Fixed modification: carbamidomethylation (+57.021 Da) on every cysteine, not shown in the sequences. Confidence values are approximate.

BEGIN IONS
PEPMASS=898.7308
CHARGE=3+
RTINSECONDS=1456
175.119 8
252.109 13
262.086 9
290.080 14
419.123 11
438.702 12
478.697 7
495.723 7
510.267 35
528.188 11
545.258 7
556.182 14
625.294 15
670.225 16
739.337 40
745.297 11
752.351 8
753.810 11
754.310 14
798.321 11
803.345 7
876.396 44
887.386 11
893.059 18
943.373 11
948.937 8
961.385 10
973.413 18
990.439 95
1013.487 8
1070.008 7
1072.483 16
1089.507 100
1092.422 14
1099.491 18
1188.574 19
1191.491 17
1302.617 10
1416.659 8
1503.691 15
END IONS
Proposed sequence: CEEHNKYMVSNNVVNHNDFTSR [confident]
Modified residues: only the fixed ones; Elemental formula: C111H168N36O39S2; Theoretical neutral mass: 2693.1711 Da; Mass error: -0.2 ppm; Bond coverage: 18 of 21; From protein: Allergen V5/Tpx-1 family protein (Fjoh_4541, A5FB75); Precursor neutral mass: 2693.171 Da; Order taken from the database: C1-E2, F19-S21
Fragment ions:
175.119	y1
252.109	int(HN)
262.086	a2
290.080	b2
419.123	b3
438.702	y7(2+)
495.723	y8(2+)
510.267	y4
528.188	a4
545.258	y9(2+)
556.182	b4
625.294	y5
670.225	b5
739.337	y6
745.297	b12-NH3(2+)
752.351	y13(2+)
753.810	b12(2+)
754.310	b12(2+)+i
798.321	b6
803.345	b13(2+)
876.396	y7
893.059	prec-NH3(3+)
943.373	b7-H2O
948.937	y16(2+)
961.385	b7
973.413	y8-NH3
990.439	y8
1070.008	y18(2+)
1072.483	y9-NH3
1089.507	y9
1092.422	b8
1188.574	y10
1191.491	b9
1302.617	y11
1416.659	y12
1503.691	y13

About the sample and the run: The sample is from Flavobacterium johnsoniae UW101. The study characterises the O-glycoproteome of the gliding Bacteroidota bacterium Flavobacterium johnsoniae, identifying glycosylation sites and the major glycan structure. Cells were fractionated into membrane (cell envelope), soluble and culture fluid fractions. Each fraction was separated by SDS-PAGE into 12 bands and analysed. Cells fractionated into membrane, soluble and culture fluid; SDS-PAGE, 12 gel bands excised, in-gel trypsin digestion; label-free LC-MS/MS on Orbitrap Fusion Lumos. Conditions of this sample: strain: UW101; extract: SDS-PAGE gel bands, trypsin digest. The protein sample was treated with trypsin for digestion. The instrument used was Orbitrap Fusion Lumos.